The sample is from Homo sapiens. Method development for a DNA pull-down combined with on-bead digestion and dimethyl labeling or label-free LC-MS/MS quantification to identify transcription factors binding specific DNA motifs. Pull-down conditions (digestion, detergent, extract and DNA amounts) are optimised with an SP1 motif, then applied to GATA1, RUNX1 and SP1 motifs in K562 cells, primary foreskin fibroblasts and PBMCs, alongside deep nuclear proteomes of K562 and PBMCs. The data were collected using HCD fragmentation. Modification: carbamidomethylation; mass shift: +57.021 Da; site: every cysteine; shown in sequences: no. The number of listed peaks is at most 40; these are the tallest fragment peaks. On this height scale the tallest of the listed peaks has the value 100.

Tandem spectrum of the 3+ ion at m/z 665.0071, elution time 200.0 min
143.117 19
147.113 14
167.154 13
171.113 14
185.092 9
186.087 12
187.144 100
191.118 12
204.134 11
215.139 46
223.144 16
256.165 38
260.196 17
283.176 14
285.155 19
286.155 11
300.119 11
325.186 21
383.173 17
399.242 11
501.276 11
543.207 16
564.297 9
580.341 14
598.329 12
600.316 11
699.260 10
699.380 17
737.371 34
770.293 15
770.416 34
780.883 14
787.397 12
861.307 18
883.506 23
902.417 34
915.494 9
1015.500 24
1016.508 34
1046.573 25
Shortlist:
#1 TLAFSPDSQYLATGTHVGK (prob. 99%)
Monoisotopic mass: 1991.9953 Da; Precursor error: +2.1 ppm; Intensity explained: 44%; Cleavages seen: 10 of 18; Source protein: Superkiller complex protein 8 (SKIC8, Q9GZS3); Neutral mass: 1991.999 Da
Fragment matches:
- a(2), 187.14
- b(2), 215.14
- y(14)^2+, 737.37
- y(8), 770.42
- y(10), 1046.57
- y(9), 883.51
- y(7), 699.38
- y(15)^2+, 780.88
- y(1), 147.11
- y(6), 598.33
- y(2), 204.13
- internal-SPD, 300.12
- internal-SP, 185.09